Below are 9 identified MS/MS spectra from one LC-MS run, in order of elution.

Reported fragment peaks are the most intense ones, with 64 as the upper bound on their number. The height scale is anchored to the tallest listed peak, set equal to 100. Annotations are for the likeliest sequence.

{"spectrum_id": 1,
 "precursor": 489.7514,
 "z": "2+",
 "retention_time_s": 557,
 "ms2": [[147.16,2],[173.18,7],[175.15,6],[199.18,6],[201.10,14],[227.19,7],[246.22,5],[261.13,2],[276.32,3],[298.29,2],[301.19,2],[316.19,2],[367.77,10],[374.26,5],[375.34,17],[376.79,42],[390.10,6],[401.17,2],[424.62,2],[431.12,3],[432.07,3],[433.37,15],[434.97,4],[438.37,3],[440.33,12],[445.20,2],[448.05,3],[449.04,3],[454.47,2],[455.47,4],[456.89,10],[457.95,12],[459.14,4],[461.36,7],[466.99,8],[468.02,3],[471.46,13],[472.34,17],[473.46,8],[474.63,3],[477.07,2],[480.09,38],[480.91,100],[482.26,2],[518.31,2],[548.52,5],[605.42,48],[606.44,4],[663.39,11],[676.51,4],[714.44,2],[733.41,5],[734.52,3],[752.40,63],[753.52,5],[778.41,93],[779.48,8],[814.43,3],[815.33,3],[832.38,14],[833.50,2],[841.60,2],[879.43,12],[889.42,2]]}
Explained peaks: 147.16: y1 +K | 246.22: y2 +V | 663.39: y6 | 778.41: y7 +D | 879.43: y8 +T | 440.33: y8++ | 201.10: b2 +VT | 316.19: b3 +D | 733.41: b7 | 832.38: b8 +V | 298.29: b3-H2O | 814.43: b8-H2O | 173.18: a2 | 480.91: prec-H2O++ | 734.52: b7 13C | 779.48: y7 13C | 833.50: b8 13C
Match: VTDGM[Oxidation]NVVK
Probability: 0.99

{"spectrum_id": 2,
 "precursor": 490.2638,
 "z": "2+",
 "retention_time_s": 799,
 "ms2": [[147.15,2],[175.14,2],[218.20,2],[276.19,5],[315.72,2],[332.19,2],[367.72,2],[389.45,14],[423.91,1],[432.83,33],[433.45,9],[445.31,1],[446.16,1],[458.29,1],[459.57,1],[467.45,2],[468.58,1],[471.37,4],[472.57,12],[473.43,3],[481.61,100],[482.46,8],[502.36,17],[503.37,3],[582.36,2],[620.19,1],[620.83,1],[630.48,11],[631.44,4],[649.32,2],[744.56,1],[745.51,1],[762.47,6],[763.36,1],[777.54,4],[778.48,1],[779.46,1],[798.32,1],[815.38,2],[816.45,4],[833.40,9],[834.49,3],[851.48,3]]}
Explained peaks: 147.15: y1 +K | 218.20: y2 +A | 502.36: y5 +GNI | 630.48: y6 +K | 315.72: y6++ | 777.54: y7 +F | 389.45: y7++ | 432.83: y8++ +S | 649.32: b6 | 762.47: b7 +I | 833.40: b8 +A | 332.19: b3-H2O | 815.38: b8-H2O | 816.45: b8-NH3 | 481.61: prec-H2O++ | 503.37: y5 13C | 763.36: b7 13C | 778.48: y7 13C | 834.49: b8 13C
Match: DSFKGNIAK
Probability: 0.99

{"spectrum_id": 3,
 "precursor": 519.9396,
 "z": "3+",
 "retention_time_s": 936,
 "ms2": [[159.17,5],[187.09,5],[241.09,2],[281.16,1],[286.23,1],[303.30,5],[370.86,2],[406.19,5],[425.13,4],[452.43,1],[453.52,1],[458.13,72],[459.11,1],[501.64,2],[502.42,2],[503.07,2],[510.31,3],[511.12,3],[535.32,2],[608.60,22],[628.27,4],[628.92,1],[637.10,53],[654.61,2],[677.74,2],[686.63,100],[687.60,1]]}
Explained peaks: 303.30: y2 +KR | 608.60: y10++ | 406.19: y10+++ | 637.10: y11++ +G | 425.13: y11+++ | 686.63: y12++ +V | 458.13: y12+++ | 187.09: b2 +SV | 159.17: a2
Match: SVVGPNVKPM[Oxidation]DDKR
Probability: 0.90

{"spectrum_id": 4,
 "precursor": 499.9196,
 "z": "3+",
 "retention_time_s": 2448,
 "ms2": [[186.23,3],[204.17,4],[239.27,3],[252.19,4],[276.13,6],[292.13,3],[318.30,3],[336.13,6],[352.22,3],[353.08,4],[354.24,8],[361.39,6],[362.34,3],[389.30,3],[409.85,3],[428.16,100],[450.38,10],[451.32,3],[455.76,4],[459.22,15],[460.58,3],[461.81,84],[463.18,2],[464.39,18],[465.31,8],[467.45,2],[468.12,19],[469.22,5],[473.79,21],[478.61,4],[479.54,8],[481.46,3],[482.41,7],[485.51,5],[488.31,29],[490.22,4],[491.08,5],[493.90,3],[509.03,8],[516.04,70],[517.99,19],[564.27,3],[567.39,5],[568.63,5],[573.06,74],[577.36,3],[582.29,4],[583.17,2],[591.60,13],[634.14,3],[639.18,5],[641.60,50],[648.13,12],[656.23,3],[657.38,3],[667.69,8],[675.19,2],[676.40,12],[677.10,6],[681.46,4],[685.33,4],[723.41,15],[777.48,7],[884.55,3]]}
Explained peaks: 204.17: y2 +GK | 464.39: y4 +FL | 777.48: y7 +PTD | 467.45: y8++ +R | 516.04: y9++ +P | 573.06: y10++ +N | 641.60: y11++ +H | 428.16: y11+++ | 461.81: y12+++ +T | 354.24: b3 +DTH | 468.12: b4 +N | 517.99: b9++ | 591.60: b10++ +F | 648.13: b11++ +L | 676.40: b12++ +G | 450.38: b4-H2O | 451.32: b4-H2O 13C | 469.22: b4 13C
Match: DTHNPRPTDFLGK
Probability: 0.99

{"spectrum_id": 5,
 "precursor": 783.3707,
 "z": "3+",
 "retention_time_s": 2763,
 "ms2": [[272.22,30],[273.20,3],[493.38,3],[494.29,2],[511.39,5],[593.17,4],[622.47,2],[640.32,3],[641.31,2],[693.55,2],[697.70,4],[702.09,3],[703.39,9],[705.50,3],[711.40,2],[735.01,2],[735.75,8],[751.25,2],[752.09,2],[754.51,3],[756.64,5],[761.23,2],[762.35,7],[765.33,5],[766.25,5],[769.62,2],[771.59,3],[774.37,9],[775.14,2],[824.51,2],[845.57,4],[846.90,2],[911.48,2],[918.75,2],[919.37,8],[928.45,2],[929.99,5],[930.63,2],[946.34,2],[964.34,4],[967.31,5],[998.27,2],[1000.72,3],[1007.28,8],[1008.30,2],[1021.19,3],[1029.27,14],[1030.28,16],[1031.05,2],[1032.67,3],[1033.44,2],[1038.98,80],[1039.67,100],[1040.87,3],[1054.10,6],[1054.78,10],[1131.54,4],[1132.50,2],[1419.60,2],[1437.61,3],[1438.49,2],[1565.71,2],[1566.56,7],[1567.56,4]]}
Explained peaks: 272.22: y2 +PR | 911.48: y8 | 702.09: y13++ | 845.57: y16++ +STV | 919.37: y17++ +M[Oxidation] | 1000.72: y18++ +Y | 1029.27: y19++ +G | 735.75: y20+++ +M[Oxidation] | 754.51: y21+++ +G | 946.34: b9 | 1437.61: b14 | 1566.56: b15 +E | 1038.98: b20++ | 765.33: y7-NH3 | 928.45: b9-H2O | 1030.28: b20-H2O++ | 1438.49: b14 13C | 1567.56: b15 13C
Match: SGM[Oxidation]GYM[Oxidation]STVGYTGIEPGIKDPR
Probability: 0.90

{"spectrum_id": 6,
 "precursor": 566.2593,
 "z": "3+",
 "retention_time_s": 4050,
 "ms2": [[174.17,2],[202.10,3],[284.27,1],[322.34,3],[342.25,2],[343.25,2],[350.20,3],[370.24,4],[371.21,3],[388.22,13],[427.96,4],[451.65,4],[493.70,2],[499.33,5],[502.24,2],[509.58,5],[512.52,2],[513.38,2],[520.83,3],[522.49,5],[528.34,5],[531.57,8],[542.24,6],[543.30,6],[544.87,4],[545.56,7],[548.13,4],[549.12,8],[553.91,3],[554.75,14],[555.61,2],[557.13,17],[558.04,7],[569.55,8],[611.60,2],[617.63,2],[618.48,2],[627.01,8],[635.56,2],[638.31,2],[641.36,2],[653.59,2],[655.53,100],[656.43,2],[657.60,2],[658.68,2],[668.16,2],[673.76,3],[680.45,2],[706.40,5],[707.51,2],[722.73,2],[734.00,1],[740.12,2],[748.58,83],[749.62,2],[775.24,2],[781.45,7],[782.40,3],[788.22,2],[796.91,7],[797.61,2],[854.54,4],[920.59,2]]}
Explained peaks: 531.57: y4 | 797.61: y6 +EH | 854.54: y7 +G | 427.96: y7++ | 520.83: y8++ +W | 569.55: y9++ +P | 627.01: y10++ +D | 655.53: y11++ +G | 748.58: y12++ +W | 202.10: b2 +NS | 388.22: b3 +W | 370.24: b3-H2O | 542.24: b5-H2O
Match: NSWGDPWGEHGWLR
Probability: 0.99

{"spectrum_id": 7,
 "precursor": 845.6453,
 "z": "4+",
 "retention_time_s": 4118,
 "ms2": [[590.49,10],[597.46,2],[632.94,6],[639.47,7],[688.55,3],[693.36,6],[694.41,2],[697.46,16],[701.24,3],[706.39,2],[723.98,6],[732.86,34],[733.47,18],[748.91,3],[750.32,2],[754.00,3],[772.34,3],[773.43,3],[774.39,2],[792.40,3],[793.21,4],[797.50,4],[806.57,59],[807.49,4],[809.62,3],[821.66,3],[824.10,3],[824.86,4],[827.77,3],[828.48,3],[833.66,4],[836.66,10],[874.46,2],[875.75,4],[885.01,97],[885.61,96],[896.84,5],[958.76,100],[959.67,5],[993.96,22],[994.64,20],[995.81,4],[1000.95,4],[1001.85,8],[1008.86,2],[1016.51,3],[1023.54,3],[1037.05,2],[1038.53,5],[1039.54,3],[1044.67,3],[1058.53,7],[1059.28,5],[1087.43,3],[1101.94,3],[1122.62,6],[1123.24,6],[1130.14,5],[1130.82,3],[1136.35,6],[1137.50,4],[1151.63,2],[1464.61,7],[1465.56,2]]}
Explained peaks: 836.66: y16++ | 885.01: y17++ +P | 590.49: y17+++ | 958.76: y18++ +F | 993.96: y19++ +A | 1058.53: y20++ +E | 1122.62: y22++ +GA | 693.36: b6 | 1023.54: b9 +SQD | 1136.35: b10 +I | 697.46: b13++ +GAE | 1464.61: b14 +A | 732.86: b14++ | 806.57: b15++ +F | 694.41: b6 13C | 1137.50: b10 13C | 1465.56: b14 13C
Match: YTLPSMSQDIGAEAFPSGDYEVTGTVTDKDGK
Probability: 0.90

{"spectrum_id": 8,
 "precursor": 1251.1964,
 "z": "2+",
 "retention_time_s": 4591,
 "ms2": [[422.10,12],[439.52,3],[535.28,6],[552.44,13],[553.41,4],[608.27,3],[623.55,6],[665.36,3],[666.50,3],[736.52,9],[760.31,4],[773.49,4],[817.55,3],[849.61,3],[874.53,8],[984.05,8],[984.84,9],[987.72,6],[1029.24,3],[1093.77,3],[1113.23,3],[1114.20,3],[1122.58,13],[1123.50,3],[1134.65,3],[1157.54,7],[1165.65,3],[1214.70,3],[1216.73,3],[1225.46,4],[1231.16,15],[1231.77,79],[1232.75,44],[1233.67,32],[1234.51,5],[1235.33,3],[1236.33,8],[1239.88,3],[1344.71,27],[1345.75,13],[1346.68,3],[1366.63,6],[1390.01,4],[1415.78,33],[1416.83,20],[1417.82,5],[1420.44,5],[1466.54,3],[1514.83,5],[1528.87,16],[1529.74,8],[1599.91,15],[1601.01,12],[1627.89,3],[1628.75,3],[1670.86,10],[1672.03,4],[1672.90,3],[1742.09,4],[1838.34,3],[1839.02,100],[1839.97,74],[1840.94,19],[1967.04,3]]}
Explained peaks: 817.55: y9 | 987.72: y11 +LG | 1134.65: y12 +F | 1231.77: y13 +P | 1344.71: y14 +L | 1415.78: y15 +A | 1528.87: y16 +I | 1599.91: y17 +A | 1670.86: y18 +A | 1839.02: y20 +PA | 1967.04: y21 +K | 984.05: y21++ | 1122.58: y23++ +YL | 422.10: b3 +[Acetyl]-SEY | 535.28: b4 +L | 1157.54: b11 | 1514.83: b14 +LPF | 1627.89: b15 +L | 1214.70: y13-NH3 | 1113.23: y23-H2O++ | 1232.75: y13 13C | 1345.75: y14 13C | 1416.83: y15 13C | 1529.74: y16 13C | 1601.01: y17 13C | 1628.75: b15 13C | 1672.03: y18 13C | 1839.97: y20 13C
Match: [Acetyl]-SEYLKPAAAIALPFLGGAAGSVISR
Probability: 0.99

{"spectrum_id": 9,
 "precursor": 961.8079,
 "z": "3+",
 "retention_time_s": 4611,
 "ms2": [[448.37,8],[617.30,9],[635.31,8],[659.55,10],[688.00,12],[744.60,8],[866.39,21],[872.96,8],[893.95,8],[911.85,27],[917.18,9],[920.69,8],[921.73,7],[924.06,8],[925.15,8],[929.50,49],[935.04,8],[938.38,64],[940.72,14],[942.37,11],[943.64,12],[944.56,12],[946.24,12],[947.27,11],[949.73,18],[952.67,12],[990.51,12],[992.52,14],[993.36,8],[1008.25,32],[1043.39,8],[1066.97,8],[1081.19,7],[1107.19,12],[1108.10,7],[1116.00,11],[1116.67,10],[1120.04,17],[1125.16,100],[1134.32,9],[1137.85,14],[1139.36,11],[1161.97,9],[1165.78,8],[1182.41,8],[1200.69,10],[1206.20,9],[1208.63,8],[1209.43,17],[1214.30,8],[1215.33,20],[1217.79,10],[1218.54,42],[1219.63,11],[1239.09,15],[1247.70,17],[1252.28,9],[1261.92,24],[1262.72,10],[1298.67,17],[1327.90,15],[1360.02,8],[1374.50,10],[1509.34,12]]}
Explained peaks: 659.55: y12++ | 1374.50: y13 +G | 688.00: y13++ | 744.60: y14++ +I | 872.96: y16++ +QE | 938.38: y17++ +M | 1125.16: y20++ +PYI | 1008.25: b8 | 1139.36: b9 +M | 1509.34: b12 +QEI | 1161.97: b20++ | 1261.92: b22++ +IS | 929.50: y17-H2O++ | 1360.02: b24-H2O++ | 1218.54: b21++ or y21++
Match: MSETWPYIMQEIGPTMQELGISTLK
Probability: 0.90

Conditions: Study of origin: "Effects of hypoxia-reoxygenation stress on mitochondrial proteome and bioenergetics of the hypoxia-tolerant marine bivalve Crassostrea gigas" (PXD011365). Species sampled: Magallana gigas. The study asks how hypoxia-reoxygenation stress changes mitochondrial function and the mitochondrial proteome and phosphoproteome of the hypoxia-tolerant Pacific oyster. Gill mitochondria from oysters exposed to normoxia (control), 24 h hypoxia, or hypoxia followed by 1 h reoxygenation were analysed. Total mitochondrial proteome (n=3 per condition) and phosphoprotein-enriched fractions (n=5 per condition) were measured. Recorded for this sample: material: gill mitochondria. Proteins were digested with trypsin. How were the ions fragmented? By CID. Fragment m/z values are accurate only to about 0.5.